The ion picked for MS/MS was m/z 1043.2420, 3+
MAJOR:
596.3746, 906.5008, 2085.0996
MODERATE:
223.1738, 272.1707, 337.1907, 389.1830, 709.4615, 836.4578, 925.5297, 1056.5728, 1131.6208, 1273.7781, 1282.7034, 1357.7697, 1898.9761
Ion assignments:
| m/z | ion |
|---|---|
| 596.3746 | y6 |
| 709.4615 | y7 |
| 925.5297 | y9 |
| 1056.5728 | y10 |
| 906.5008 | b8 |
| 1131.6208 | b11 |
| 836.4578 | b16++ |
Call: KVAEIHEVPAGIVEAQVTSIMTDLPPAAIK (confidence 0.60) or something else (confidence 0.40)
Precursor neutral mass: 3126.704 Da

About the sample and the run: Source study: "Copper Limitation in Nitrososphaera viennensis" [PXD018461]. The sample derives from Nitrososphaera viennensis EN76. Sample details: strain: EN76; material: cells; treatment: copper limitation (TETA chelator); time: 13 days; extract: TRIzol protein extract. Digestion of the proteins employed trypsin. Spectrometer: Q Exactive Plus. Multiply charged fragments may be listed at their singly charged m/z, since the data were charge-deconvoluted.